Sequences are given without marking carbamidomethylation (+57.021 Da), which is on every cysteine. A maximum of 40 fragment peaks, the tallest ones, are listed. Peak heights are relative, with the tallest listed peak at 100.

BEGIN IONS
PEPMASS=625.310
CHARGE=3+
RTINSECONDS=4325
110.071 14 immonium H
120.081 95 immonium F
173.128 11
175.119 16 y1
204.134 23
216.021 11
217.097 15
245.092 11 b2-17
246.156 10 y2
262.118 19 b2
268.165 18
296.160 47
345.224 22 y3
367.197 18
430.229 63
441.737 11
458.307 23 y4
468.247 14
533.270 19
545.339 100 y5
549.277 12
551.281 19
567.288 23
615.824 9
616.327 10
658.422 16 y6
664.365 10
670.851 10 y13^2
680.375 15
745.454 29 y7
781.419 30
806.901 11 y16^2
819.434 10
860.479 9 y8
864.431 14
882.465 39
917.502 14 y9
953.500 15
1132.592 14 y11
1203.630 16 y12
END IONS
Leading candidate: FNSNAHANTGDSLSIVAR
Probability correct: 99%
Modifications: none; Intensity explained: 48%; Bond coverage: 13 of 17; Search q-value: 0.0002; Precursor neutral mass: 1872.908 Da; Order taken from the database: F1-N2, S3-A5, N8-T9

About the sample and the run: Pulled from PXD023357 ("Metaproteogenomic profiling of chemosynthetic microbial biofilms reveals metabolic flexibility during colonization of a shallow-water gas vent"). Conditions of this sample: organism: microbial mat metagenome (Epsilon- and Gammaproteobacteria); material: filamentous microbial biofilm; setting: shallow-water marine gas vent, about 3 m depth; extract: total protein, Laemmli buffer and urea, in-gel trypsin digest; method: label-free nanoLC-MS/MS, C18, Q Exactive HF, data-dependent acquisition. Peptides were produced with trypsin as the protease.